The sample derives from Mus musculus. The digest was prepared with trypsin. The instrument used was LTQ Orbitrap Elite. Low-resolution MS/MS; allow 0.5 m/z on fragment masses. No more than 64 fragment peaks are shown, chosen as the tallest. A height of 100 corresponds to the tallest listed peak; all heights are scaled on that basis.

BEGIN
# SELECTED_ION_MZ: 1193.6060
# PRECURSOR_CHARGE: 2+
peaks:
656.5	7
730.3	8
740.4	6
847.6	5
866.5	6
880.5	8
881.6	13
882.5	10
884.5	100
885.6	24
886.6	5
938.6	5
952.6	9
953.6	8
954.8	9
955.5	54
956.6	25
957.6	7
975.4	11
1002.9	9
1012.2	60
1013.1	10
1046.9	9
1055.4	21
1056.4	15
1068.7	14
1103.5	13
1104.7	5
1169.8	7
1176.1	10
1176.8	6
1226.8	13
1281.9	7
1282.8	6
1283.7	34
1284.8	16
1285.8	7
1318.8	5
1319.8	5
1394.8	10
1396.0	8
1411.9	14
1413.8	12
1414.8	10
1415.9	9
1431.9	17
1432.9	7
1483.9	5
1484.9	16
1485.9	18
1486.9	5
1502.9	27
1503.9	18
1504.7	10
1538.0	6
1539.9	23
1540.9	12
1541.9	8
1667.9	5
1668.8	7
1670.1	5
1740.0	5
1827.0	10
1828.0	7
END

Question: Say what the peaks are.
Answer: 656.5 is y6+, 847.6 is b8+, 866.5 is y8-H2O+, 884.5 is y8+, 885.6 is y8+ 13C, 938.6 is y9-NH3+, 954.8 is y20-H2O++, 955.5 is y9+, 956.6 is y9+ 13C, 1012.2 is y21++, 1068.7 is y10+, 1103.5 is b11+, 1169.8 is y11+, 1226.8 is y12+, 1283.7 is y13+, 1284.8 is y13+ 13C, 1318.8 is b14+, 1394.8 is y14-NH3+, 1396.0 is y14-NH3+ 13C, 1411.9 is y14+, 1413.8 is b15-H2O+, 1431.9 is b15+, 1432.9 is b15+ 13C, 1484.9 is b16-H2O+, 1485.9 is b16-NH3+, 1486.9 is b16-NH3+ 13C, 1502.9 is b16+, 1503.9 is b16+ 13C, 1539.9 is y16+, 1540.9 is y16+ 13C, 1668.8 is y17+, 1740.0 is y18+, 1827.0 is y19+, 1828.0 is y19+ 13C

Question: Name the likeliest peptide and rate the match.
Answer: YLSPVSAEGAQGGTIAPMTGTIEK(+8.01) - secure

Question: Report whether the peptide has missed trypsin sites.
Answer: It has none.

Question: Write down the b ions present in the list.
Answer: b8, b11, b14, b15 and b16.

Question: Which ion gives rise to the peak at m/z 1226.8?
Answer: At m/z 1226.8 the ion is y12+, which denotes the last 12 residues (GTIAPMTGTIEK), charge 1+.

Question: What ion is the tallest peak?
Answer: At m/z 884.5: y8+, corresponding to the last 8 residues (PMTGTIEK), charge 1+.